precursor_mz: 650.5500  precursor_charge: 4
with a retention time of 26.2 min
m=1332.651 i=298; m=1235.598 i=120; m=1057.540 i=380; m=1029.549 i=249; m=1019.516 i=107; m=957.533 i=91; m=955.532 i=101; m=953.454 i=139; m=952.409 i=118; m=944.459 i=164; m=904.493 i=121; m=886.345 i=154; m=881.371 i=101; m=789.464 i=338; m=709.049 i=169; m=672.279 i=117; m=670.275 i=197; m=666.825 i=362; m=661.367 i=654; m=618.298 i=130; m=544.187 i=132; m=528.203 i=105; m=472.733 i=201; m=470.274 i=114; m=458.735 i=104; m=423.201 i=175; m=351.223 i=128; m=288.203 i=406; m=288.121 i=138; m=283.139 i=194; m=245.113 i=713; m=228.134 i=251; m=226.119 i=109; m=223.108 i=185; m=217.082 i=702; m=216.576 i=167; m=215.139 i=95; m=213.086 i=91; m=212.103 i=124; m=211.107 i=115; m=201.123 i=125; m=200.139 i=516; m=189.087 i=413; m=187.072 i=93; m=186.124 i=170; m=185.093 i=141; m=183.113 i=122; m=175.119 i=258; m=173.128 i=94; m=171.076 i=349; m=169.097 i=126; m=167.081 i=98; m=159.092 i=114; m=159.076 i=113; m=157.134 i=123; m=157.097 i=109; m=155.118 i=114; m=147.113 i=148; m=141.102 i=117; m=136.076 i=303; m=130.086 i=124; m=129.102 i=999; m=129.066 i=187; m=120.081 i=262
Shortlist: {"TDAASSHTDPANVPSEDDKPFEIR": 0.99}
Modifications: none
Error: -4.8 ppm
Matched intensity: 37%
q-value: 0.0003
Measured neutral mass: 2598.171 Da
Peptide ends: one end was not made by the enzyme
Residues whose order the peaks leave open: T1-D2, A4-H7, T8-D9, P10-V13, S15-E16, P20-E22
Matched peaks:
- imm(F), 120.081
- y(1)+, 175.119
- a(2)+, 189.087
- b(2)+, 217.082
- internal-PAN, 283.139
- b(3)+, 288.121
- y(2)+, 288.203
- internal-PSEDD, 544.187
- y(10)++, 618.298
- y(5)+, 661.367
- y(11)++, 666.825
- b(7)+, 670.275
- y(6)+, 789.464
- b(9)+, 886.345
- y(7)+, 904.493
- y(8)+, 1019.516
- y(10)+, 1235.598
- y(11)+, 1332.651

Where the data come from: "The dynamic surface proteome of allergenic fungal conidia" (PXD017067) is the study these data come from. Conditions of this sample: organism: Alternaria alternata; material: resting conidia. The peptides result from digestion with trypsin. The experiment used Q Exactive as its mass spectrometer.